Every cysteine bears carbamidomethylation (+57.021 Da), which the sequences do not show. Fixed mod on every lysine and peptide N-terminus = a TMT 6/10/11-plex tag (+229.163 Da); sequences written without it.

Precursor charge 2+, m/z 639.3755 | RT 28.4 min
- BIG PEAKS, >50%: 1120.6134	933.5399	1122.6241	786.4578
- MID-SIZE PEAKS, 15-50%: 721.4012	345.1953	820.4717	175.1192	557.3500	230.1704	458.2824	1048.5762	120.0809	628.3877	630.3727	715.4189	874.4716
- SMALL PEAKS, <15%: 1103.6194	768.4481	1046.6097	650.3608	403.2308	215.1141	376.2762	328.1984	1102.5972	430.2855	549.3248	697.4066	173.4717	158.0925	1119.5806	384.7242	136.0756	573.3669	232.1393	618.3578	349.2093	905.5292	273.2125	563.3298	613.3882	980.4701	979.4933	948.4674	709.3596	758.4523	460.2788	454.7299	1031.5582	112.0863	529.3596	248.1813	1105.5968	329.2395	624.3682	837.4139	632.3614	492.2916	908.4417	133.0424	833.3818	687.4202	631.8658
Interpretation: DLVASAFLGR
Certainty: 0.99
Mods: only the fixed ones
Error: +1.7 ppm
Explained intensity: 50%
Backbone bonds with an ion: 8 of 9
Species: Chlamydomonas reinhardtii
Precursor neutral mass: 1276.736 Da
Stretches of unproven order: F7-L8
What each peak is: 175.12 y1, 232.14 y2, 492.29 y4, 563.33 y5, 650.36 y6, 721.40 y7, 820.47 y8, 345.20 b1, 458.28 b2, 557.35 b3, 628.39 b4, 715.42 b5, 786.46 b6, 1046.61 b8, 1103.62 b9, 158.09 y1-NH3, 215.11 y2-NH3, 328.20 y3-NH3, 697.41 b5-H2O, 768.45 b6-H2O, 430.29 a2, 529.36 a3, 687.42 a5, 630.37 prec-H2O++, 112.09 immonium R-NH3, 120.08 immonium F, 230.17 cleaved tag

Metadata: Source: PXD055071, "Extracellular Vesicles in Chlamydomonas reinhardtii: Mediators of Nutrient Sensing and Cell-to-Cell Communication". In terms of species, the sample is from Chlamydomonas reinhardtii. Conditions of this sample: material: extracellular vesicles from culture medium. The protease used was trypsin. Which instrument and fragmentation? Orbitrap Fusion and HCD.